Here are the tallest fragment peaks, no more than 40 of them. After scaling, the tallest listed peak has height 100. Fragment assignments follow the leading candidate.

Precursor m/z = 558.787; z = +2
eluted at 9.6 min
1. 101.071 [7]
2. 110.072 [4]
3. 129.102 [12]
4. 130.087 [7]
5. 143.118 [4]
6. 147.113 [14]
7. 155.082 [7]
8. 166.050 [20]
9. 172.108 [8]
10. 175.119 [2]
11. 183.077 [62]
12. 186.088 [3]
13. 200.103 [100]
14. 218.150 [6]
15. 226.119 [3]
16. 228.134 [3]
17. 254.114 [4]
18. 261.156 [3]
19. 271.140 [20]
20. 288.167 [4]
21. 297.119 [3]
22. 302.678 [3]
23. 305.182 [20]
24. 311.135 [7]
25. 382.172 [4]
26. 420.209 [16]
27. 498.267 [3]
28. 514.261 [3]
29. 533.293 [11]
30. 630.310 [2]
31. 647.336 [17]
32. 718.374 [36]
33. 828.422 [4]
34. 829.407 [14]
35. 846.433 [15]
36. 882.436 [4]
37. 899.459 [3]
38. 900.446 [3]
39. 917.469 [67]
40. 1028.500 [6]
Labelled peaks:
ion	m/z
y1 +K	147.11
y2 +A	218.15
y3 +S	305.18
y4 +D	420.21
y5 +L	533.29
y6 +N	647.34
y7 +A	718.37
y8 +Q	846.43
y9 +A	917.47
b2 +AQ	200.10
b3 +A	271.14
y1-18	129.10
y1-17	130.09
y6-17	630.31
y8-18	828.42
y8-17	829.41
y9-18	899.46
y9-17	900.45
y10-17	1028.50
y10-18^2	514.26
b2-17	183.08
b3-17	254.11
b4-17	382.17
a2	172.11
internal AN	186.09
internal NL	228.13
imm. Q	101.07
Sequences that fit: {"AQAQANLDSAK": "99%"}
Modified residues: none
Elemental formula: C45H77N15O18
Calculated mass: 1115.5571 Da
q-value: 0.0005
Observed mass: 1115.559 Da
Stretches of unproven order: A1-Q2

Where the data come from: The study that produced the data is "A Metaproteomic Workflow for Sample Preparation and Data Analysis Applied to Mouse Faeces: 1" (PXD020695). Sample details: organism: mouse gut metagenome; material: faeces. Digestion of the proteins employed trypsin. Instrument used: Q Exactive HF. Fragmentation used: HCD.